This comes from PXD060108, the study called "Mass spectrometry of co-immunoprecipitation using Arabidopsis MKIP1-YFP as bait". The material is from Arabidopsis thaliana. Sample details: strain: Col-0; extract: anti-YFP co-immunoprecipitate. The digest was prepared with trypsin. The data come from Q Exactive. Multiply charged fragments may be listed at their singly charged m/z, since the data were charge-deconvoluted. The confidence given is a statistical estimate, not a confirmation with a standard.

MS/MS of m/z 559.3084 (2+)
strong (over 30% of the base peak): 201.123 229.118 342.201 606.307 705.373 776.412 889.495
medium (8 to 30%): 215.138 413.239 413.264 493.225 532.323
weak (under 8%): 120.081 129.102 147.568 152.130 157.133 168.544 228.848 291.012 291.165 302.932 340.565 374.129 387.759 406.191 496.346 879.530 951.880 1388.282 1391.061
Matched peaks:
y3 +SGK: 291.165
y4 +D: 406.191
y5 +S: 493.225
y6 +L: 606.307
y7 +V: 705.373
y8 +A: 776.412
y9 +L: 889.495
b2 +DL: 229.118
b3 +L: 342.201
b4 +A: 413.239
y1-H2O: 129.102
a2: 201.123
Leading candidate: DLLAVLSDSGK (confidence 0.99)
Mods: none | Elemental formula: C48H84N12O18 | Theoretical neutral mass: 1116.6027 Da | Matched intensity: 80% | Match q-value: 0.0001 | Measured neutral mass: 1116.602 Da | Order not fixed by the main ion series: D1-L2, S9-K11